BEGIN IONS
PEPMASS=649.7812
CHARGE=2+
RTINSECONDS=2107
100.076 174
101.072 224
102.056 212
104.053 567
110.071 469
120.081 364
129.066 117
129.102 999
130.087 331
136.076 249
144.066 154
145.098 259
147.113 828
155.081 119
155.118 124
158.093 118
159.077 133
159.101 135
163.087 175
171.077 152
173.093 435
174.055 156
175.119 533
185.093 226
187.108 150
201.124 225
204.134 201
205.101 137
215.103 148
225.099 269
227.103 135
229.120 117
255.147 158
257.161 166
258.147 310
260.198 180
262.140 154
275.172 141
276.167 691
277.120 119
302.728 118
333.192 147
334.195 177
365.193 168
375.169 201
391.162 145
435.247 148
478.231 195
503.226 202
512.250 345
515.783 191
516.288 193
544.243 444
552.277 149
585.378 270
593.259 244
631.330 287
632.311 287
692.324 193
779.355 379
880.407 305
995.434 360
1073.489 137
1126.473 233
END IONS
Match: ATMDTSVDSDTR (99%)
Chemical formula: C49H83N15O24S
Calculated monoisotopic mass: 1297.5456 Da
Precursor error: +1.7 ppm
Intensity explained: 29%
Backbone bonds with an ion: 9 of 11
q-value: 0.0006
Protein's organism: Caenorhabditis elegans
Residues whose order the peaks leave open: A1-T2, S9-D10
Fragment matches: Imm-M at 104.05; a_2 at 145.10; b_2-H2O at 155.08; y_1-NH3 at 158.09; b_2 at 173.09; y_1 at 175.12; y_2 at 276.17; y_4 at 478.23; y_5 at 593.26; y_6 at 692.32; y_7 at 779.36; y_8 at 880.41; y_9 at 995.43; y_10 at 1126.47

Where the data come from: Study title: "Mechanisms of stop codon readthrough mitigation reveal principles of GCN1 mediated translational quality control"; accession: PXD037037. Organisms in this study: Caenorhabditis elegans and Homo sapiens. The digestion used trypsin. Setup: Q Exactive HF, HCD.